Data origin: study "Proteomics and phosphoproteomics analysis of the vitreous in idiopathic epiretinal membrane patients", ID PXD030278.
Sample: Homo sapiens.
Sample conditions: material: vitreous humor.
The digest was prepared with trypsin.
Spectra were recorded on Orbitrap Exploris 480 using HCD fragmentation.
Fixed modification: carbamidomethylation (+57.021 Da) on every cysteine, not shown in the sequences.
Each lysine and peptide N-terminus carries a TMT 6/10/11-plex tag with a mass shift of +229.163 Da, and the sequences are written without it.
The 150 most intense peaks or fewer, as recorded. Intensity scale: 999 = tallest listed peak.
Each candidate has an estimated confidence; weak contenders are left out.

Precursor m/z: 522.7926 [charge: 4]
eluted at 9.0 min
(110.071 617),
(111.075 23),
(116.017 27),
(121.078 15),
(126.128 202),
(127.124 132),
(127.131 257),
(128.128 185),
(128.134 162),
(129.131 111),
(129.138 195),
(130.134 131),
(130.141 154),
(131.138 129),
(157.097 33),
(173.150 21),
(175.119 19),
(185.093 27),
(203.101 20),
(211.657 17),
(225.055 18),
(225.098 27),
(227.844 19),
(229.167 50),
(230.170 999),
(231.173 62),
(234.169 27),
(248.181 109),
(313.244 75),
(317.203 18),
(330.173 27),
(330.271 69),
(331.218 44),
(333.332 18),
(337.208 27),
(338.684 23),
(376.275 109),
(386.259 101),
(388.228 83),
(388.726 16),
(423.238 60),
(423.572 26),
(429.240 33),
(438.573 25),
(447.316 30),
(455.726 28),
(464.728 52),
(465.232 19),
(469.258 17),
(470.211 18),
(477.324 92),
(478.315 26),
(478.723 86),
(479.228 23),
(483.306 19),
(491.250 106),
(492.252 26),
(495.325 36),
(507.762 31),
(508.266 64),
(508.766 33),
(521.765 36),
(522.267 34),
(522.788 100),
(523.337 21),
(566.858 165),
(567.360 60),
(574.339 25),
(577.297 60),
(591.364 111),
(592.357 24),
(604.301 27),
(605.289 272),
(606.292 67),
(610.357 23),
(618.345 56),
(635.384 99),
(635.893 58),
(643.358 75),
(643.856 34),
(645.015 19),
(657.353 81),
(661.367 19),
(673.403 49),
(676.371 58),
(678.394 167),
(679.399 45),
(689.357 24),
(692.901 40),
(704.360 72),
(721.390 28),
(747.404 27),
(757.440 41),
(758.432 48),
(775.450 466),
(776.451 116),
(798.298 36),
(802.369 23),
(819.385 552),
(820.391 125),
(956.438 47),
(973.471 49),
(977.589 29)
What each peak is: 110.071 is immonium H | 111.075 is immonium H isotope | 126.128 is reporter ion | 127.124 is reporter ion | 127.131 is reporter ion | 128.128 is reporter ion | 128.134 is reporter ion | 129.131 is reporter ion | 129.138 is reporter ion | 130.134 is reporter ion | 130.141 is reporter ion | 131.138 is reporter ion | 157.097 is int. PS-CO | 185.093 is int. PS | 230.170 is cleaved tag | 231.173 is cleaved tag isotope | 331.218 is b1 | 376.275 is y1 | 388.228 is y5^2+ | 438.573 is b7^3+ | 470.211 is b6-NH3^2+ | 477.324 is y2 | 478.723 is b6^2+ | 479.228 is b6^2+ isotope | 491.250 is b2 | 492.252 is b2 isotope | 495.325 is int. HK | 522.788 is parent^4+ | 566.858 is y6^2+ | 567.360 is y6^2+ isotope | 574.339 is y3-NH3 | 577.297 is a3 | 591.364 is y3 | 605.289 is b3 | 606.292 is b3 isotope | 635.384 is y7^2+ | 657.353 is b7^2+ | 661.367 is y4-NH3 | 678.394 is y4 | 679.399 is y4 isotope | 692.901 is y8^2+ | 704.360 is b4 | 757.440 is y5-H2O | 758.432 is y5-NH3 | 775.450 is y5 | 776.451 is y5 isotope | 802.369 is b5-NH3 | 819.385 is b5 | 820.391 is b5 isotope | 956.438 is b6
Proposed peptide: TCNVDHKPSNTK
Est. probability: 99%
Competing matches: none
Formula: C80[13C]12H153N22[15N]3O27S
Calculated monoisotopic mass: 2087.1402 Da
Error: +0.5 ppm
Share of listed intensity explained: 78%
Observed mass: 2087.141 Da
Specificity: one end was not made by the enzyme
Order taken from the database: none